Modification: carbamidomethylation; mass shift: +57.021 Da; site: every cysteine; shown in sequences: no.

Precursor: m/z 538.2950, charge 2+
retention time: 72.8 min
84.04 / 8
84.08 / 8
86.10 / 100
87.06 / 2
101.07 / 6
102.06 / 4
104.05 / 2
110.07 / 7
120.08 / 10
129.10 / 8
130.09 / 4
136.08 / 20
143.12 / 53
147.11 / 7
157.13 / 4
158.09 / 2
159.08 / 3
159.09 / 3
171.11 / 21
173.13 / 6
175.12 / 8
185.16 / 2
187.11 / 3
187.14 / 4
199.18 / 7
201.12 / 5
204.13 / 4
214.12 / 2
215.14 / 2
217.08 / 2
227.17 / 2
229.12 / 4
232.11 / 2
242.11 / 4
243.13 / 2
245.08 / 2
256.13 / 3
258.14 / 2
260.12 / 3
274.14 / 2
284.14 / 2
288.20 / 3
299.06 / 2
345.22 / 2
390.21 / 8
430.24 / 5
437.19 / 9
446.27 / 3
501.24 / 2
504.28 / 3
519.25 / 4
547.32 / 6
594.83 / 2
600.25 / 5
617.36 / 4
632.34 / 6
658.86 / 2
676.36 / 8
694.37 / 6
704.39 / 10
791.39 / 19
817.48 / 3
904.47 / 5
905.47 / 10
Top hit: AVSSVIEWGK, fairly confident
Chemical formula: C49H78N12O15 | Calculated monoisotopic mass: 1074.5710 Da | Precursor error: +4.2 ppm | Explained intensity: 56% | Bonds covered: 7 of 9 | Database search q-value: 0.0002 | Species: Sparus aurata | Order not fixed by the main ion series: A1-V2, S4-V5
Matched peaks:
84.04: immonium E-H2O
84.08: immonium K-NH3
86.10: immonium L/I
102.06: immonium E
129.10: y1-H2O
130.09: y1-NH3
143.12: a2
147.11: y1
159.09: immonium W
171.11: b2
187.11: y2-NH3
204.13: y2
215.14: internal-IE-CO
243.13: internal-IE
256.13: internal-VSS-H2O
258.14: b3
274.14: internal-VSS
390.21: y3
501.24: y4-H2O
519.25: y4
632.34: y5
905.47: y8
Likely also present: TGTLSLSELR (2+, m/z 538.80): b2 159.08, y1 175.12, b3 260.12, y2 288.20, y4 504.28, y5 617.36, y6 704.39, y7 817.48

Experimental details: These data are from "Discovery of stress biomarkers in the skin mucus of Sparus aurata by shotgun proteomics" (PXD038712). Source species: Sparus aurata. Cleaved with trypsin. Instrument used: Q Exactive.